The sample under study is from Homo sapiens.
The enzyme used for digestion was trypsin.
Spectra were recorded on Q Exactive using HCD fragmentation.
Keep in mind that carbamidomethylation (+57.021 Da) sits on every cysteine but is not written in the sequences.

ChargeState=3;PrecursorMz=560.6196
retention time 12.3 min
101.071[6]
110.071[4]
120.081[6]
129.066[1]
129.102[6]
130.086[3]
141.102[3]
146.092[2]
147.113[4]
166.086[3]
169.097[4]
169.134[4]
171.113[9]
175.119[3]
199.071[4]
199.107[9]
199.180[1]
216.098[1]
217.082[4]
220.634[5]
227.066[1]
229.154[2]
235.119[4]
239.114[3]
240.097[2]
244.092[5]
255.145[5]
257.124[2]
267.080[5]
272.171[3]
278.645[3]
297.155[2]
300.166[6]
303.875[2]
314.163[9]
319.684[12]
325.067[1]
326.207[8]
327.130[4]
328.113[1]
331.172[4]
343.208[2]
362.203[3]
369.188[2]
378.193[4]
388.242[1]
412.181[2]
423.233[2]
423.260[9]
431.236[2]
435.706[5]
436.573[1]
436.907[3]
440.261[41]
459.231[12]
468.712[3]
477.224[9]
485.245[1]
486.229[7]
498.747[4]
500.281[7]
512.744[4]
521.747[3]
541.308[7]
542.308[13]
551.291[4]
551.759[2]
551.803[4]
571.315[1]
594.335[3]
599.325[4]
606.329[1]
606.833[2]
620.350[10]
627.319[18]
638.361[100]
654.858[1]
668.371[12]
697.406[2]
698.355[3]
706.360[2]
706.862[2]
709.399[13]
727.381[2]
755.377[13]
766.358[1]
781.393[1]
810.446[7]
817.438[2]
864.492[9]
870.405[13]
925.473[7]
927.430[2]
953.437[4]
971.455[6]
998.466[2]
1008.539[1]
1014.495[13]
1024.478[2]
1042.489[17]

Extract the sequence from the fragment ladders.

The precursor ion (m/z 560.6196, charge 3+) has a neutral mass of 1678.837 Da.

y series | from C-terminus | start H2O + H+ (19.018):
y1 175.119: +156.101 = R
y2 272.171: +97.052 = P
y3 343.208: +71.037 = A
y4 440.261: +97.053 = P
y5 541.308: +101.047 = T
y6 638.361: +97.053 = P
y7 709.399: +71.038 = A
y8 810.446: +101.047 = T
y9 925.473: +115.027 = D
What is left from the last y ion to MH+: 754.37 = a stretch that the mass alone does not identify

b ladder from the N-terminus, baseline proton = 1.007:
b ion 331.172: +330.165 = a stretch that the mass alone does not identify
b ion 459.231: +128.059 = Q
b ion 627.319: +168.088 = a gap that could be A + P
b ion 755.377: +128.058 = Q
b ion 870.405: +115.028 = D
b ion 971.455: +101.050 = T
b ion 1042.489: +71.034 = A

These singly charged ions give only part of the sequence: [330.165 Da]Q[168.088 Da]QDTAPTPAPR.

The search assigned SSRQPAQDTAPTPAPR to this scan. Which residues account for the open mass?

330.165 Da is SSR, whose residues add up to 330.165.
168.088 Da is PA, whose residues add up to 168.090.
Total: 1678.839 Da calculated, 1678.837 Da from the precursor.

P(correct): 99%
Annotation: Imm-Q at 101.071; internal PA-CO at 141.102; internal PA at 169.097; internal PT-CO at 171.113; y1 at 175.119; internal DT-H2O at 199.071; internal PT at 199.107; internal QD-CO at 216.098; internal DT at 217.082; y4(2+) at 220.634; internal QD at 244.092; y2-NH3 at 255.145; y2 at 272.171; b5(2+) at 278.645; internal QPA at 297.155; b6(2+) at 314.163; y6(2+) at 319.684; b3 at 331.172; y3 at 343.208; b7-H2O(2+) at 369.188; b7(2+) at 378.193; internal PAQD at 412.181; y4-NH3 at 423.233; a4 at 431.236; b8(2+) at 435.706; y4 at 440.261; b4 at 459.231; b9-H2O(2+) at 477.224; b9(2+) at 486.229; b10-H2O(2+) at 512.744; b10(2+) at 521.747; y5 at 541.308; a6 at 599.325; y6-H2O at 620.350; b6 at 627.319; y6 at 638.361; y7 at 709.399; a7 at 727.381; b7 at 755.377; y8 at 810.446; b8 at 870.405; y9 at 925.473; b9-H2O at 953.437; b9 at 971.455; a10 at 1014.495; b10-H2O at 1024.478; b10 at 1042.489